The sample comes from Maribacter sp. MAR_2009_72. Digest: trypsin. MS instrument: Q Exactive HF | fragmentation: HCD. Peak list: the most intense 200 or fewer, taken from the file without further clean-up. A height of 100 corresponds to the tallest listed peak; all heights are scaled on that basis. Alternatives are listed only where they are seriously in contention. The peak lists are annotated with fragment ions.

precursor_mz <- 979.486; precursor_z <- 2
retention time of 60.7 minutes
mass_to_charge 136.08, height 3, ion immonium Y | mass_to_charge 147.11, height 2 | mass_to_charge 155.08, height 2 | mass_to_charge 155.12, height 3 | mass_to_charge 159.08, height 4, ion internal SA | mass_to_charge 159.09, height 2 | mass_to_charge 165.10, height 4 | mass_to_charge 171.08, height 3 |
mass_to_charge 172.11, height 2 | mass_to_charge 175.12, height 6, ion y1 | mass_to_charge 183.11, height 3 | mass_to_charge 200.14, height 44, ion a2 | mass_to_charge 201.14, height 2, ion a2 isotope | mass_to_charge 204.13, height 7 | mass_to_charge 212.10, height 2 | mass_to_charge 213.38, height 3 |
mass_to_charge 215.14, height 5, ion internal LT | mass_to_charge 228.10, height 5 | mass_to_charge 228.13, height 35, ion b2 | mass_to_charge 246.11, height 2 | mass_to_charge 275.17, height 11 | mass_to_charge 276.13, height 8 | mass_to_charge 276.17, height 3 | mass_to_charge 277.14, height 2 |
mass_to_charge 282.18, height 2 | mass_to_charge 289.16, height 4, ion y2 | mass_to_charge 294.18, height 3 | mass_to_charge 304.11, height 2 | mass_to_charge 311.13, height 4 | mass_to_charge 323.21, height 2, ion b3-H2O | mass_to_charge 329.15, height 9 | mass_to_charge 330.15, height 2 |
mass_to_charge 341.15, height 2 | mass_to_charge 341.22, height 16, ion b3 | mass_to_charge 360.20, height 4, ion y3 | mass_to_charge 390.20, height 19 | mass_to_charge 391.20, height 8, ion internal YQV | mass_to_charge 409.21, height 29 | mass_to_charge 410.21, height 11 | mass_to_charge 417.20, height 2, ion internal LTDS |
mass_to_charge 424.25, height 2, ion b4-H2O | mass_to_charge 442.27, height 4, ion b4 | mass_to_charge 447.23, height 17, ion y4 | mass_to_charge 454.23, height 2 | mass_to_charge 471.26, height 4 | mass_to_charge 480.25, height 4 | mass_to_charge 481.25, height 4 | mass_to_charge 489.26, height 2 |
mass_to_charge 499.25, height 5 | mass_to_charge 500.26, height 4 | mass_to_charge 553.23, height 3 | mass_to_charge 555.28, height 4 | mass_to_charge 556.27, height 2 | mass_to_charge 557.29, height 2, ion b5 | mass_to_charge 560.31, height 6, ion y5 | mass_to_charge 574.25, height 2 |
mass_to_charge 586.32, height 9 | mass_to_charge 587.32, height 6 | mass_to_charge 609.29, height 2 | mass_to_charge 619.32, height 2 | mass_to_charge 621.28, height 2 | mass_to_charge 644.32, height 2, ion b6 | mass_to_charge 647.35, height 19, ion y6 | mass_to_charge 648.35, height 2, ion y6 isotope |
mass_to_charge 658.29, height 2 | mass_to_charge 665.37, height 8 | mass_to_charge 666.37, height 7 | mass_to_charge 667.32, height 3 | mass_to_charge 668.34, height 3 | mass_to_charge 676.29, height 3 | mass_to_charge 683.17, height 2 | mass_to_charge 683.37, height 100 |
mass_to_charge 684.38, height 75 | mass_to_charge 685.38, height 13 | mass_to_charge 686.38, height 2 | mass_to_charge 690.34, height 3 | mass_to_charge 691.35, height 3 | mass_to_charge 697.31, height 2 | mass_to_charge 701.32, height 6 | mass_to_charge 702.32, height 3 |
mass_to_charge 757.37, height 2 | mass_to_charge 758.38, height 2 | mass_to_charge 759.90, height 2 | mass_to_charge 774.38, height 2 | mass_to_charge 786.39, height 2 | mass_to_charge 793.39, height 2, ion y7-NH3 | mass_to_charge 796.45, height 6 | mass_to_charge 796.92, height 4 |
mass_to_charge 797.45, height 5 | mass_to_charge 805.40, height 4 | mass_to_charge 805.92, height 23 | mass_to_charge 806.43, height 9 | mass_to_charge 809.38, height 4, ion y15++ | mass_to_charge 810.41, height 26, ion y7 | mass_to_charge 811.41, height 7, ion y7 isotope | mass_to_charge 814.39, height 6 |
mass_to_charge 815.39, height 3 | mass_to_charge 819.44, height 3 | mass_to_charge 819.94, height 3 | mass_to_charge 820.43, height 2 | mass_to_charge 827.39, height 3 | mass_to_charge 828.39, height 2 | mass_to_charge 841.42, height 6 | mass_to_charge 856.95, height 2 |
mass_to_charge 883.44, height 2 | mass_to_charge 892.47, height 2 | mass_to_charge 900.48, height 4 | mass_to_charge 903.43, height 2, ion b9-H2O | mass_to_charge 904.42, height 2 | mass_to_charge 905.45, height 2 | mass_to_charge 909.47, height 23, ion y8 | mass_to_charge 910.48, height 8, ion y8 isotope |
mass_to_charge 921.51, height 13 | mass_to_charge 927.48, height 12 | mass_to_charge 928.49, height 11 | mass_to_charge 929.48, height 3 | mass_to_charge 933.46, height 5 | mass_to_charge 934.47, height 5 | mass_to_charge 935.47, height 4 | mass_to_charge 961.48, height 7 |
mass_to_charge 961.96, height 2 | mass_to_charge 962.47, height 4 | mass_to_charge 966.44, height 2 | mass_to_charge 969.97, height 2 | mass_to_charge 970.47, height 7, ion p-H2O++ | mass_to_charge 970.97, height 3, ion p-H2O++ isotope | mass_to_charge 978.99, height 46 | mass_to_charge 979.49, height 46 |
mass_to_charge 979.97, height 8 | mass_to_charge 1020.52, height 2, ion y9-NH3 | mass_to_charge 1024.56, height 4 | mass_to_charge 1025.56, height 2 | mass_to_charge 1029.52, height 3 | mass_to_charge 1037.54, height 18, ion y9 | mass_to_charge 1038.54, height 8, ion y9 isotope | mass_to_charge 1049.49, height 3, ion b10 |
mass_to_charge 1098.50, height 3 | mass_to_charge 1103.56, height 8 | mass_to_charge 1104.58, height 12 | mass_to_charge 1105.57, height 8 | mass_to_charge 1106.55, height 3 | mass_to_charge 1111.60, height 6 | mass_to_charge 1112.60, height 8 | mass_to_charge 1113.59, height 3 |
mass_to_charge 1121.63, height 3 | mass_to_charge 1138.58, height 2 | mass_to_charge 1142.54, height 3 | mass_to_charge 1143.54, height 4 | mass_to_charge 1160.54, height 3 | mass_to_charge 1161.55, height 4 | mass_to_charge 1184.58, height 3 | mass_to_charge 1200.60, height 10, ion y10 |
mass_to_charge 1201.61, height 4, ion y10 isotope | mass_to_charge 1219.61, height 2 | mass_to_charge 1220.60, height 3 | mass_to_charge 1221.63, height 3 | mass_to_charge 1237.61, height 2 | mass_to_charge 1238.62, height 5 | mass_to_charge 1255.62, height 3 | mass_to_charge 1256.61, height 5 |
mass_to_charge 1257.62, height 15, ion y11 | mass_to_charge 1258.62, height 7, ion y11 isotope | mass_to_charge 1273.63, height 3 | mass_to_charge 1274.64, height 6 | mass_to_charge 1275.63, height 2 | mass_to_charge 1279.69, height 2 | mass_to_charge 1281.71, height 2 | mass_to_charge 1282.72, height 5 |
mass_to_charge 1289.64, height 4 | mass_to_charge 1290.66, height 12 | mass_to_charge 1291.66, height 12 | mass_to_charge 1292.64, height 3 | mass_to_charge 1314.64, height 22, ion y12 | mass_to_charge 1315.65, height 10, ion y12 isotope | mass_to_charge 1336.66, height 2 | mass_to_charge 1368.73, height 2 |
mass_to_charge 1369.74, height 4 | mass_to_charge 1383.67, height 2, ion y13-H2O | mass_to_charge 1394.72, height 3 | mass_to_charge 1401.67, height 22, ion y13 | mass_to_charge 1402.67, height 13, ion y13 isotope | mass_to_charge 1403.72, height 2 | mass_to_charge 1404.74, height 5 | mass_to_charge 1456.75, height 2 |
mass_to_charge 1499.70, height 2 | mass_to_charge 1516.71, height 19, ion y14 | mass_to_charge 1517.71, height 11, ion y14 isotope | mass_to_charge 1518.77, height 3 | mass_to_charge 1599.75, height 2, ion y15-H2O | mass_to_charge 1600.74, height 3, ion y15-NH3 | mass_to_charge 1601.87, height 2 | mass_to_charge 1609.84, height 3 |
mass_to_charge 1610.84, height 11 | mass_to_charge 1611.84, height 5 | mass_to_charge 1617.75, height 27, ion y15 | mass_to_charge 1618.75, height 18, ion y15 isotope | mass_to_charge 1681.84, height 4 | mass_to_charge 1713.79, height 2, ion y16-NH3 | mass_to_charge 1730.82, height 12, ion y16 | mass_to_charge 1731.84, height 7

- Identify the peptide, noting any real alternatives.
  NILTDSGGYQVYSLSANR (high, 99%)

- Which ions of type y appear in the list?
  y1, y2, y3, y4, y5, y6, y7, y8, y9, y10, y11, y12, y13, y14, y15 and y16.